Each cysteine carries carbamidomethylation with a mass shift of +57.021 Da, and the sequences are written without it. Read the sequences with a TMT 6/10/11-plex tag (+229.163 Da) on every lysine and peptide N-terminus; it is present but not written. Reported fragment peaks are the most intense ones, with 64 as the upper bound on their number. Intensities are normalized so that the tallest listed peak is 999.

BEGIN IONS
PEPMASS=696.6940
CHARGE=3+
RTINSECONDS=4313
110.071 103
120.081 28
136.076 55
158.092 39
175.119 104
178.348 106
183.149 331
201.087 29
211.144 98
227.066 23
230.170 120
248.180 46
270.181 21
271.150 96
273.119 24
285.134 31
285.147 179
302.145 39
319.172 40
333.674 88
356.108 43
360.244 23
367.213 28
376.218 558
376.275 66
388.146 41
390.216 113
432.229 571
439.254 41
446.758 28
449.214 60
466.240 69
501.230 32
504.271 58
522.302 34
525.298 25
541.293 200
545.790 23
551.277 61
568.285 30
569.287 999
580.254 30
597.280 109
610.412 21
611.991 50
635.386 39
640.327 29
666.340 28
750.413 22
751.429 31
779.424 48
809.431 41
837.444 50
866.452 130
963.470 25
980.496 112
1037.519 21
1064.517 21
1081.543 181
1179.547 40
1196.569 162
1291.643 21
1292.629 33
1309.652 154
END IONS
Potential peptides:
- SDHPIIDTNGIVMFGSR | 99%
Mass error: -3.4 ppm
Matched intensity: 77%
Backbone bonds with an ion: 13 of 16
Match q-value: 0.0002
Source protein: Collagen alpha-1(V) chain (Col5a1, O88207)
Residues: 194-210
Order not fixed by the main ion series: S1-D2, I11-V12, G15-S16
Assigned peaks: 175.12 is y(1), 319.17 is y(3), 466.24 is y(4), 597.28 is y(5), 809.43 is y(7), 866.45 is y(8), 980.50 is y(9), 1081.54 is y(10), 1196.57 is y(11), 1309.65 is y(12), 432.23 is b(2), 569.29 is b(3), 285.15 is b(3)++, 666.34 is b(4), 333.67 is b(4)++, 779.42 is b(5), 390.22 is b(5)++, 446.76 is b(6)++, 504.27 is b(7)++, 640.33 is b(10)++, 158.09 is y(1)-NH3, 302.15 is y(3)-NH3, 449.21 is y(4)-NH3, 580.25 is y(5)-NH3, 963.47 is y(9)-NH3, 1064.52 is y(10)-NH3, 1179.55 is y(11)-NH3, 1291.64 is y(12)-H2O, 1292.63 is y(12)-NH3, 551.28 is b(3)-H2O, 545.79 is b(8)-H2O++, 541.29 is a(3), 751.43 is a(5), 183.15 is internal PI-CO, 211.14 is internal PI, 270.18 is internal GIV, 273.12 is internal TNG, 388.15 is internal DTNG, 439.25 is internal PIID, 110.07 is immonium H, 120.08 is immonium F, 230.17 is tag ion

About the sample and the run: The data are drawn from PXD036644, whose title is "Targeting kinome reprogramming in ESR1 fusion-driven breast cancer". Organisms in this study: Homo sapiens and Mus musculus. Sample conditions: material: patient-derived xenograft tumor; clinical group: ER-positive breast cancer; fraction: 04. Enzyme: trypsin. Acquired on LTQ Orbitrap with HCD.